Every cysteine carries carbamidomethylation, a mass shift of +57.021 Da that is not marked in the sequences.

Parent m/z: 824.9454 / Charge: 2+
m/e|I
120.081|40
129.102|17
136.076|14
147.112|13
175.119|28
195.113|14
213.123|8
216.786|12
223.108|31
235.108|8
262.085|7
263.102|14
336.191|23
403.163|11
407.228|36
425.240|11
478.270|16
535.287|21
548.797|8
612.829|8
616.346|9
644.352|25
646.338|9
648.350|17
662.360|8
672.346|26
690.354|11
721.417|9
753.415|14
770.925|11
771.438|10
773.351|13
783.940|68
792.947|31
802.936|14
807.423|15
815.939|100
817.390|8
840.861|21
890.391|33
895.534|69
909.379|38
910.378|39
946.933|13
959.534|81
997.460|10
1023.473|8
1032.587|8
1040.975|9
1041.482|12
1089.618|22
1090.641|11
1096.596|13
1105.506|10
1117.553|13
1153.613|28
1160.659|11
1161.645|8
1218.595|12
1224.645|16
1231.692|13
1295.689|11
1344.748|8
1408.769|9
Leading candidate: [Acetyl]-TPIAAGHPSM[Oxidation]NLLLR
Chance of being right: 0.60
Matched peaks:
ion	m/z
prec-H2O^2	815.939
y8	959.534
y8-CH4SO	895.534
b4-H2O	407.228
prec-CH4SO^2	792.947
b2-H2O	223.108
y10	1153.613
y1	175.119
b7-H2O	672.346
b3-H2O	336.191
y10-CH4SO	1089.618
b6-H2O	535.287
y12^2	648.350
y11	1224.645
b5-H2O	478.270
y14^2	753.415
y9	1096.596
y12-CH4SO	1231.692
y12	1295.689
b7	690.354
y11-CH4SO	1160.659
b4	425.240
y12-CH4SO^2	616.346
y14-CH4SO^2	721.417
y13	1408.769
a2	213.123
y9-CH4SO	1032.587
y11^2	612.829
a7	662.360
y9^2	548.797
int(M[Oxidation]N)	262.085

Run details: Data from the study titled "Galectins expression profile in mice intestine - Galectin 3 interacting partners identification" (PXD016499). The sample material stems from Mus musculus. Sample conditions: strain: C57BL/6; material: jejunum enterocytes. The proteins underwent trypsin digestion. Which fragmentation method? HCD.